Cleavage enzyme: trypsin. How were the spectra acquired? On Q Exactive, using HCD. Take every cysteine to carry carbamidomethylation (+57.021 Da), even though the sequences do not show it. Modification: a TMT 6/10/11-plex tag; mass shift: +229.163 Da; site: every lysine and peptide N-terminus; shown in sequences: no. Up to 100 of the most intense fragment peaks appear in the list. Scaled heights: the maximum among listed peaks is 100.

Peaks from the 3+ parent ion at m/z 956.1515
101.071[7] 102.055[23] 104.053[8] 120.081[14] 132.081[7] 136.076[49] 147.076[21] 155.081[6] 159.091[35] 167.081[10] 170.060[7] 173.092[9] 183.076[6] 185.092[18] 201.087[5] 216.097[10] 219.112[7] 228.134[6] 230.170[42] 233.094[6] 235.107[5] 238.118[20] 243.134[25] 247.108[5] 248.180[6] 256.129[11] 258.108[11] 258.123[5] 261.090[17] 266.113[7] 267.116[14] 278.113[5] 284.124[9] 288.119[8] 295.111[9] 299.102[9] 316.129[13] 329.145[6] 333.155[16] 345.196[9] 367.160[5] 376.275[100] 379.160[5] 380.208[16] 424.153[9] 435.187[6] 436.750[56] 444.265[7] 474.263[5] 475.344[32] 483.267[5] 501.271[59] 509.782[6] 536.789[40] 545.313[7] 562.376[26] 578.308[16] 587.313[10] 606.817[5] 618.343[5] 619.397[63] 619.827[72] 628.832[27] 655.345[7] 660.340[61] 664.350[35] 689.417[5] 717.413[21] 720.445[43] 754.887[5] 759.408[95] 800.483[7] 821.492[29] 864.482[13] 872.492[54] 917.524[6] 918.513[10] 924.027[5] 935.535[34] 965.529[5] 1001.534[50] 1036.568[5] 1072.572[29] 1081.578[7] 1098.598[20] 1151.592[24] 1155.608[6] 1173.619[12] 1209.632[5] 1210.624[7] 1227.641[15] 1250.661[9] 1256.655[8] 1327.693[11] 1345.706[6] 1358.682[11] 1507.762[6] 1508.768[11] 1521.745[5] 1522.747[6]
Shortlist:
* DVTDVLEATTAYMEYNTTGSVK: firm
Monoisotopic mass: 2865.4360 Da
Precursor error: -1.1 ppm
Bonds covered: 20 of 21
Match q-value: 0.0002
Precursor neutral mass: 2865.433 Da
Order taken from the database: T10-A11
What each peak is:
  102.055 immonium E
  104.053 immonium M
  136.076 immonium Y
  155.081 AT-H2O internal
  173.092 AT internal
  183.076 EA-H2O internal
  201.087 EA internal
  216.097 NT internal
  230.170 intact tag
  233.094 ME-CO internal
  235.107 AY internal
  243.134 LE internal
  261.090 ME internal
  267.116 YM-CO internal
  278.113 YN internal
  295.111 YM internal
  345.196 b1
  376.275 y1
  379.160 YNT internal
  424.153 YME internal
  444.265 b2
  475.344 y2
  545.313 b3
  562.376 y3
  619.397 y4
  660.340 b4
  720.445 y5
  759.408 b5
  821.492 y6
  872.492 b6
  917.524 y7-H2O
  918.513 y7-NH3
  935.535 y7
  1001.534 b7
  1072.572 b8
  1081.578 y8-NH3
  1098.598 y8
  1155.608 b9-H2O
  1173.619 b9
  1209.632 y9-H2O
  1210.624 y9-NH3
  1227.641 y9
  1256.655 b10-H2O
  1327.693 b11-H2O
  1345.706 b11
  1358.682 y10
  1508.768 b12
  1521.745 y11
  1522.747 y11 isotope